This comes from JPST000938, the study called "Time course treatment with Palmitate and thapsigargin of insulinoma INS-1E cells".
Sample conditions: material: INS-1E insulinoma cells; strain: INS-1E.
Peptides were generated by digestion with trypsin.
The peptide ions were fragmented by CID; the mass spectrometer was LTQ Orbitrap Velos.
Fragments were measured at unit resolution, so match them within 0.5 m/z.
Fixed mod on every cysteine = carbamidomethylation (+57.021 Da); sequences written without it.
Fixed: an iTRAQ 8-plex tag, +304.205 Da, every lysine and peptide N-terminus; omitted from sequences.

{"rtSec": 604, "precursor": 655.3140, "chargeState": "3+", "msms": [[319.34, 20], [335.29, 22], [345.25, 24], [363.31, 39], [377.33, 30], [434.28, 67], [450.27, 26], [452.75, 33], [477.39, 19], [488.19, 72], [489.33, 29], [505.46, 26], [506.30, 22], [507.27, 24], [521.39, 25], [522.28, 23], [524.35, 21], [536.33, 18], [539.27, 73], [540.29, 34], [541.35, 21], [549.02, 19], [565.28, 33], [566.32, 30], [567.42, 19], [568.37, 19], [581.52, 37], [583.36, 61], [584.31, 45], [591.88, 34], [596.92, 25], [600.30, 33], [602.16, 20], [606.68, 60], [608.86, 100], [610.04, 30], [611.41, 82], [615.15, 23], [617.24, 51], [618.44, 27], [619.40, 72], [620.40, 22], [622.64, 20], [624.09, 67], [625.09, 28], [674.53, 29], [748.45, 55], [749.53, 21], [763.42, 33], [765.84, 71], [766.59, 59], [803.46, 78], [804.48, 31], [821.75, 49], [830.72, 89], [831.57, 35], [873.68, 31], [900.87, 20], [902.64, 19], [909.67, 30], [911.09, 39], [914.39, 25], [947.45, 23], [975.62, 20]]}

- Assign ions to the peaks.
  608.86 is y11²⁺ | 803.46 is y8 | 488.19 is y5 | 765.84 is y14²⁺ | 434.28 is b1 | 748.45 is b4 | 617.24 is y6 | 581.52 is b7²⁺ | 452.75 is b5²⁺ | 804.48 is y8 M+1 | 674.53 is b9²⁺ | 489.33 is y5 M+1 | 618.44 is y6 M+1 | 505.46 is b2 | 749.53 is b4 M+1 | 477.39 is a2

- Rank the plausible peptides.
  EAQDRQEGEEGQGAR
Confidence: very strong

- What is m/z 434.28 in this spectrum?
  Ion b1 is the peak at m/z 434.28: the first residue (E), charge 1+.

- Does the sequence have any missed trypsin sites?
  Cleavage did not occur after R5; the total is 1.

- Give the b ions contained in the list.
  b1, b2, b4, b5, b7 and b9.